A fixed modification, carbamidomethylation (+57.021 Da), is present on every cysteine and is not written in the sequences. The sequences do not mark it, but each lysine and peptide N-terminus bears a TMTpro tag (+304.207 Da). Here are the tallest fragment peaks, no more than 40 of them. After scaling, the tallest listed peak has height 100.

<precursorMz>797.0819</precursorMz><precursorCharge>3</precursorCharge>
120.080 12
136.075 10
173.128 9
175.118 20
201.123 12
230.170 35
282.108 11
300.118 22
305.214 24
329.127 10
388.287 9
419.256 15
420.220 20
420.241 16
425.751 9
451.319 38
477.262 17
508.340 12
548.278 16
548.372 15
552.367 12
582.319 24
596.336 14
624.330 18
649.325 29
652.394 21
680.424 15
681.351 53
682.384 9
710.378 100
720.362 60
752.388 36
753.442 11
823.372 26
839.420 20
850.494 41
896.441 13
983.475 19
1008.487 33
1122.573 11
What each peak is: b_4 (710.378), y_6 (850.494), y_1 (451.319), intact tag (305.214), b_3 (582.319), int PSD (300.118), y_4 (652.394), b_2 (419.256), y_2 (508.340), b_8 (1122.573), int PSD-H2O (282.108), y_5 (753.442), imm Y (136.075), a_4 (682.384), y_6 2+ (425.751)
Peptide matches:
- GGYQPSDLCVSAPTGSGK: 99%
Modified residues: only the fixed ones
Molecular formula: C90[13C]14H167N23[15N]4O34S
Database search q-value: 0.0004

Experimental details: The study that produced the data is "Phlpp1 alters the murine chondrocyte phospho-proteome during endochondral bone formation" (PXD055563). The sample analysed here came from Mus musculus. Experimental condition: material: chondrocytes; extract: total protein (unenriched); fraction: 04. The digestion used trypsin. Data acquired on Orbitrap Fusion Lumos.